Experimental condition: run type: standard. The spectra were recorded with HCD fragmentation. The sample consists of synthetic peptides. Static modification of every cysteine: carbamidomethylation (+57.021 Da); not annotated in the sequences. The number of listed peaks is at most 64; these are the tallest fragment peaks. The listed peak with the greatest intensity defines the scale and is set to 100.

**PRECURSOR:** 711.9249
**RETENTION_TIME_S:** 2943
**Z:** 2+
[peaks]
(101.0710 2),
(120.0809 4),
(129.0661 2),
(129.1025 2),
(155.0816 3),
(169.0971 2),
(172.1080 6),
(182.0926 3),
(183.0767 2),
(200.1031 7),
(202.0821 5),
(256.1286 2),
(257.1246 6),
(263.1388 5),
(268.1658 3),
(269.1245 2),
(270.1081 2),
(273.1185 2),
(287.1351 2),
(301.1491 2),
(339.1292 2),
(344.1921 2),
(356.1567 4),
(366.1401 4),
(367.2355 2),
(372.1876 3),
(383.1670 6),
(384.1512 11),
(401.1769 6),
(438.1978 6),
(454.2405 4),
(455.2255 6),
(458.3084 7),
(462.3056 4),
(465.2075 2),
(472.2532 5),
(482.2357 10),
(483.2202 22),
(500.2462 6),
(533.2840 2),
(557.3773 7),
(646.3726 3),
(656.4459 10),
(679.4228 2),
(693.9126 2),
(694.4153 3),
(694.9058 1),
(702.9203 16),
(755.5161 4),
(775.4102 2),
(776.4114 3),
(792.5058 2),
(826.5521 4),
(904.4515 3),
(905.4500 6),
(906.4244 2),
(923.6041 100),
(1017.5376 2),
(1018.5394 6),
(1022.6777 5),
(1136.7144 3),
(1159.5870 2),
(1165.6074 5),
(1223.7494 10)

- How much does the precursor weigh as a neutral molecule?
  Subtract 1.00728 from the m/z and multiply the result by 2: 1421.835 Da.

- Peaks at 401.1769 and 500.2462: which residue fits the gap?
  The match is valine (V): gap 99.0693, residue mass 99.0684.

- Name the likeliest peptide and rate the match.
  QASNVPAVVVGRLL
ID confidence: 99%

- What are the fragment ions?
  a1 (101.0710) | int(PA) (169.0971) | a2 (172.1080) | b2-18 (182.0926) | b2-17 (183.0767) | b2 (200.1031) | int(SN) (202.0821) | int(VPA) (268.1658) | b3-18 (269.1245) | b3-17 (270.1081) | int(ASN) (273.1185) | b3 (287.1351) | int(SNV) (301.1491) | int(VPAV) (367.2355) | int(ASNV) (372.1876) | b4-18 (383.1670) | b4-17 (384.1512) | b4 (401.1769) | y4 (458.3084) | y9^2 (462.3056) | a5 (472.2532) | b5-18 (482.2357) | b5-17 (483.2202) | b5 (500.2462) | y5 (557.3773) | b13^2 (646.3726) | y6 (656.4459) | p-18^2 (702.9203) | y7 (755.5161) | y8 (826.5521) | y9 (923.6041) | y10 (1022.6777) | y11 (1136.7144) | y12 (1223.7494)

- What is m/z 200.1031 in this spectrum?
  Ion: b2. m/z: 200.1031. Corresponds to the first 2 residues (QA), charge 1+.

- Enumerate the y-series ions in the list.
  y4, y5, y6, y7, y8, y9, y10, y11 and y12.

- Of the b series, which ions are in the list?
  b2, b3, b4, b5 and b13.